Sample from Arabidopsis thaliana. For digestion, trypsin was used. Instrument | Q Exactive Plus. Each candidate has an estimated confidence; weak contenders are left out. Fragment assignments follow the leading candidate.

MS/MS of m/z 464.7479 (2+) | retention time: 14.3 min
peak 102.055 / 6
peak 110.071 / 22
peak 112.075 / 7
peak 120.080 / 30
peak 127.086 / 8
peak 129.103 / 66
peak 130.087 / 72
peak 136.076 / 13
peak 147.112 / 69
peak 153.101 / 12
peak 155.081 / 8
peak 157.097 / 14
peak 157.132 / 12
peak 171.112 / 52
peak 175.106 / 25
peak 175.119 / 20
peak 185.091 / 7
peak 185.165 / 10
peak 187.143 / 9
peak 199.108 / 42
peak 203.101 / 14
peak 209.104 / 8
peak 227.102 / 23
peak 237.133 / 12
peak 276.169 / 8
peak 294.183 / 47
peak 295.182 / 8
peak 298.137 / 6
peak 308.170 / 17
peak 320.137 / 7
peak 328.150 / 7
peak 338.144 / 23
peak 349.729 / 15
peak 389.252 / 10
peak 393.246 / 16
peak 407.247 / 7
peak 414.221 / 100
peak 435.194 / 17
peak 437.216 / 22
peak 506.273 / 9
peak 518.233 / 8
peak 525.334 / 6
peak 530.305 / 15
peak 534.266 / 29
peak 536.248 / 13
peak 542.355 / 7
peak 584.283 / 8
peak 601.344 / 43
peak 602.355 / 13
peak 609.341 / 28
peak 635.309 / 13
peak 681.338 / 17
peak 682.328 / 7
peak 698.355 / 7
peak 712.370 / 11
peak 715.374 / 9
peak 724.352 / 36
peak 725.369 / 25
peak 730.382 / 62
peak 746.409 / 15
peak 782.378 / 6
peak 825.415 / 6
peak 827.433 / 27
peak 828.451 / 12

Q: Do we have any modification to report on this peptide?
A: No modifications to list.

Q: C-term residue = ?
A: That is lysine (K).

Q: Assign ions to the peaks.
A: 147.112 y1 +K | 730.382 y7 | 827.433 y8 +P | 414.221 y8++ | 199.108 b2 +TP | 782.378 b8 | 129.103 y1-H2O | 130.087 y1-NH3 | 712.370 y7-H2O | 171.112 a2 | 110.071 imm. H

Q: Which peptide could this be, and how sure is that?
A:
#1 TPSSKSHGK [0.95]

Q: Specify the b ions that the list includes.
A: b2 and b8.

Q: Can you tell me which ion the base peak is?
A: m/z 414.221 is identified as y8++, representing the last 8 residues (PSSKSHGK), charge 2+.

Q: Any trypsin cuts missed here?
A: Yes, 1: after K5.

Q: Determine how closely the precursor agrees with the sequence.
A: Since the calculated m/z is 464.7460, the error works out to +4.1 ppm.